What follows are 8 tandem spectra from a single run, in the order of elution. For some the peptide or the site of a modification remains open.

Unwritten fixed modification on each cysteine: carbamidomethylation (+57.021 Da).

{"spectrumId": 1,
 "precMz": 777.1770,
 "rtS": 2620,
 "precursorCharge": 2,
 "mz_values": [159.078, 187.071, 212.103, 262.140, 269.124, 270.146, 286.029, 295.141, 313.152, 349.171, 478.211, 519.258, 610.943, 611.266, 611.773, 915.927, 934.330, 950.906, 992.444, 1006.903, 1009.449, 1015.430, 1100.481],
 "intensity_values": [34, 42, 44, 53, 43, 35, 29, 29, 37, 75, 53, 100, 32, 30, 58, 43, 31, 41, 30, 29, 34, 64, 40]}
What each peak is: no assignments
Assignment: no confident match

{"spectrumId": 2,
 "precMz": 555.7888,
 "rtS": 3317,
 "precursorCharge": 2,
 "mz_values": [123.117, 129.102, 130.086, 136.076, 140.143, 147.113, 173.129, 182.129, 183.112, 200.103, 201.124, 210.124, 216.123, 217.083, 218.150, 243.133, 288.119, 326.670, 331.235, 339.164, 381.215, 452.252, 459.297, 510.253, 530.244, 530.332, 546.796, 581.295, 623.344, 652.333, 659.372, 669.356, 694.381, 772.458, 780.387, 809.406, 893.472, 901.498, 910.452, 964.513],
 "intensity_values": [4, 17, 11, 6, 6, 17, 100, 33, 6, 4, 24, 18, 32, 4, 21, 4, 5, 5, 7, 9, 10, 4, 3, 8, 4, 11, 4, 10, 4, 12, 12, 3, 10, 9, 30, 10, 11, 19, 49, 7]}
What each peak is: y1+ = 147.113 | y2+ = 218.150 | y3+ = 381.215 | y4+ = 510.253 | y5+ = 623.344 | y6+ = 694.381 | y7+ = 809.406 | y8+ = 910.452 | b2+ = 201.124 | y1-H2O+ = 129.102 | y1-NH3+ = 130.086 | b2-H2O+ = 183.112 | a2+ = 173.129 | internal TD = 217.083 | internal IE = 243.133 | internal TDA = 288.119 | Y immonium = 136.076
Assignment: TVTDAIEYAK
Estimated confidence: 0.99
Monoisotopic mass: 1109.5605 Da
Share of listed intensity explained: 54%
Bond coverage: 8 of 9
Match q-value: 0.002

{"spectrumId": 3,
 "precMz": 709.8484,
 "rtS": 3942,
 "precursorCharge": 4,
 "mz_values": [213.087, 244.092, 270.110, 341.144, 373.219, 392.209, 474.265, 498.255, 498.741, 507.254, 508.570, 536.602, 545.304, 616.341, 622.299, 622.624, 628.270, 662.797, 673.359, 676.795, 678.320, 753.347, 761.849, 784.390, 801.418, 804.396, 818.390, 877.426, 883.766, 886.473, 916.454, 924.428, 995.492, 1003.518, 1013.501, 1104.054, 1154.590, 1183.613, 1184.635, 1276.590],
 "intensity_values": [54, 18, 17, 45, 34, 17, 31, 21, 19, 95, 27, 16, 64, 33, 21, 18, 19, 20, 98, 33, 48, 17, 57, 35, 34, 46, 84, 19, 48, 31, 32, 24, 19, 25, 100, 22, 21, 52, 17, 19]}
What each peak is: y3+ = 373.219 | y4+ = 474.265 | y5+ = 545.304 | y6+ = 616.341 | y7+ = 673.359 | y8+ = 801.418 | y9+ = 916.454 | y10+ = 1013.501 | y10++ = 507.254 | y12+ = 1183.613 | y21++ = 1104.054 | y22++ = 1154.590 | y8-NH3+ = 784.390 | y8-H2O++ = 392.209 | y10-H2O+ = 995.492 | y10-H2O++ = 498.255 | y10-NH3++ = 498.741 | b16-H2O++ = 818.390 | internal PD = 213.087 | internal DQ = 244.092 | internal PDG = 270.110 | internal PDQ = 341.144
Assignment: STPDGATSDGIHTYHIGLPDQGAATPTR
Estimated confidence: 0.90
Monoisotopic mass: 2835.3424 Da
Share of listed intensity explained: 65%
Bond coverage: 11 of 27
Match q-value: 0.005

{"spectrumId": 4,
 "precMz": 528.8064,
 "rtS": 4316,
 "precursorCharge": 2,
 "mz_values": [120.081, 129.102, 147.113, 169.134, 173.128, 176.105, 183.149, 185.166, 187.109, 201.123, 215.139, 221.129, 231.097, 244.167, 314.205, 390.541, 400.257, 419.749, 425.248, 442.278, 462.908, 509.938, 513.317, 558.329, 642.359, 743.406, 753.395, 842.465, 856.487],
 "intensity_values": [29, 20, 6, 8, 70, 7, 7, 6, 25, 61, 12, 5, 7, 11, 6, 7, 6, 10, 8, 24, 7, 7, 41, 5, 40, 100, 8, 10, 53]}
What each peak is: y4+ = 442.278 | y5+ = 513.317 | y6+ = 642.359 | y7+ = 743.406 | y8+ = 856.487 | b2+ = 201.123 | b3+ = 314.205 | y4-NH3+ = 425.248 | y8-H2O++ = 419.749 | a2+ = 173.128 | internal LT = 215.139 | internal TE = 231.097
Assignment: SLLTEAPLGR
Estimated confidence: 0.98
Monoisotopic mass: 1055.5975 Da
Share of listed intensity explained: 71%
Bond coverage: 5 of 9
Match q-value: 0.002

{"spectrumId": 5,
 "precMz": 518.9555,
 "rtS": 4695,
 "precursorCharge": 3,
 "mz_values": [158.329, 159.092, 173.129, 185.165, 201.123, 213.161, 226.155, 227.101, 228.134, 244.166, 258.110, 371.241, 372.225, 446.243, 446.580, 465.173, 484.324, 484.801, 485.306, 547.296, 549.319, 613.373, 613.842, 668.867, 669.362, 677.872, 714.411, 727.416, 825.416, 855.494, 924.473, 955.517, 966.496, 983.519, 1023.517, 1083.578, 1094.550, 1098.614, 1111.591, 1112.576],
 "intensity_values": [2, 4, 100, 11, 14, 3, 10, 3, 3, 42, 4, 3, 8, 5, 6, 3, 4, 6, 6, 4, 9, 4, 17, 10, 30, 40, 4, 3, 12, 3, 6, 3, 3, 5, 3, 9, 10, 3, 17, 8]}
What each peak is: y2+ = 244.166 | y4+ = 372.225 | y5+ = 485.306 | y8+ = 855.494 | y9++ = 484.801 | y10++ = 549.319 | y11++ = 613.842 | y12++ = 677.872 | y13++ = 727.416 | b2+ = 201.123 | y2-H2O+ = 226.155 | y12-H2O++ = 668.867 | y12-NH3++ = 669.362 | a2+ = 173.129 | internal VI-CO = 185.165 | internal VI = 213.161 | internal VQ = 228.134 | internal QE = 258.110
Assignment: TVQEELDRVIGAPK
Estimated confidence: 0.99
Monoisotopic mass: 1553.8413 Da
Share of listed intensity explained: 73%
Bond coverage: 9 of 13
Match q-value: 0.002

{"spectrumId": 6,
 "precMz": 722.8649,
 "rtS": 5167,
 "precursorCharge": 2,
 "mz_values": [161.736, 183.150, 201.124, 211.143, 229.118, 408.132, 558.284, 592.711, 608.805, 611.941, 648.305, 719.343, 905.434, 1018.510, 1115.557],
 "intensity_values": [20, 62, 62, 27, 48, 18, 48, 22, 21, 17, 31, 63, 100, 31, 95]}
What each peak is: y6+ = 648.305 | y7+ = 719.343 | y9+ = 1018.510 | y10+ = 1115.557 | y10++ = 558.284 | y11++ = 608.805 | b2+ = 229.118 | a2+ = 201.124 | internal PL-CO = 183.150 | internal PL = 211.143
Assignment: DLTPLWASNTNGR
Estimated confidence: 0.98
Monoisotopic mass: 1443.7106 Da
Share of listed intensity explained: 73%
Bond coverage: 5 of 12
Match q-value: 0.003

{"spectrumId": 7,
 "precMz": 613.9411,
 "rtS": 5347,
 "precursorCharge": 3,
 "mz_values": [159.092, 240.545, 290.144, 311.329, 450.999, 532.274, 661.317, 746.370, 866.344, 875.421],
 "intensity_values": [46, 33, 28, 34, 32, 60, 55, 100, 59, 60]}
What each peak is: y2+ = 290.144 | y4+ = 532.274 | y6+ = 746.370 | y7+ = 875.421 | b7+ = 866.344
Assignment: M[Oxidation]M[Oxidation]QSELNVEDVLEDR
Estimated confidence: 0.90
Monoisotopic mass: 1838.8026 Da
Share of listed intensity explained: 61%
Bond coverage: 5 of 14
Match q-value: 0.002

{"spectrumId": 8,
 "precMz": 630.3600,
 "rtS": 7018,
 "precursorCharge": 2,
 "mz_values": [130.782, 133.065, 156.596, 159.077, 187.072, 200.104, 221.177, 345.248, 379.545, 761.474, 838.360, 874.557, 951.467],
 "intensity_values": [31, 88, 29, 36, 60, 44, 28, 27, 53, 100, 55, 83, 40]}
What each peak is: y6+ = 761.474 | y7+ = 874.557 | b2+ = 187.072 | a2+ = 159.077 | internal AQ = 200.104
Assignment: DAAQIFNIVLR
Estimated confidence: 0.85
Monoisotopic mass: 1258.7034 Da
Share of listed intensity explained: 48%
Bond coverage: 3 of 10
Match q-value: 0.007

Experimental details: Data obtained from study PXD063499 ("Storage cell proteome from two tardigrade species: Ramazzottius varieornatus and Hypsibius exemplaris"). Organisms in this study: Ramazzottius varieornatus and Hypsibius exemplaris. Two tardigrade species with different desiccation tolerance were compared by proteomics of their isolated storage cells, aiming to identify protein differences that could explain the tolerance disparity. Storage cells were isolated from starved adult animals of each species. The sample: material: storage cells; treatment: starved 48 h. Digestion was done with trypsin. MS/MS on Orbitrap Exploris 480, fragmentation by HCD.